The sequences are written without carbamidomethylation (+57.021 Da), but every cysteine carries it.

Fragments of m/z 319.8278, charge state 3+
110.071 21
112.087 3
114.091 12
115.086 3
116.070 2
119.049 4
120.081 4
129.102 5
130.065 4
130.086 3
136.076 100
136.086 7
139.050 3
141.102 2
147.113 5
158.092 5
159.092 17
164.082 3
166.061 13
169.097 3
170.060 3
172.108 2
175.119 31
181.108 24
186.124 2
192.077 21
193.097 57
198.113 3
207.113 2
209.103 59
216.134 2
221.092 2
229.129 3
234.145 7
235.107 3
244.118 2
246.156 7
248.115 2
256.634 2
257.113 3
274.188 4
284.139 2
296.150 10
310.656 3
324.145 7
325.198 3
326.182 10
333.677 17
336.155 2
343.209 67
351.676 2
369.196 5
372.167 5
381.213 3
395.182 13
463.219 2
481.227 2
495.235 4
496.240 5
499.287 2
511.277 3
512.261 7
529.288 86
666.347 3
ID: GYAHWPAR (confidence 0.99)
Modified residues: none
Elemental formula: C45H60N14O10
Error: -0.1 ppm
Cleavages seen: 6 of 7
From protein: Hepatoma-derived growth factor-like protein 1 (HDGFL1, Q5TGJ6)
Taxon: Homo sapiens
Observed mass: 956.462 Da
Residues the ladder does not order: G1-Y2
Interpreted peaks: immonium Y (136.08), y4 (529.29), y3 (343.21), internal-AH (209.10), a2 (193.10), y1 (175.12), internal-AH-CO (181.11), immonium H (110.07), y5²⁺ (333.68), immonium W (159.09), internal-AHW (395.18), y3-NH3 (326.18), internal-HW-CO (296.15), internal-HW (324.15), y2 (246.16), y4-NH3 (512.26), y6²⁺ (369.20), internal-YAH (372.17), y1-NH3 (158.09), y2-NH3 (229.13), immonium R-NH3 (112.09), internal-YA (235.11), y5 (666.35), internal-PA (169.10), y3-H2O (325.20), y4-H2O (511.28), internal-YA-CO (207.11), b2 (221.09), y4-NH3²⁺ (256.63), internal-WP (284.14), internal-PA-CO (141.10), y3²⁺ (172.11)

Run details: Sampled organism(s): Homo sapiens. Sample details: clinical group: histologically normal; time: adult; material: ovary; extract: SDS-PAGE gel protein fractionation; method: gel fractionation, LTQ Orbitrap Elite; fraction: 17. The peptides come from proteins digested with trypsin. Precursor fragmentation: HCD.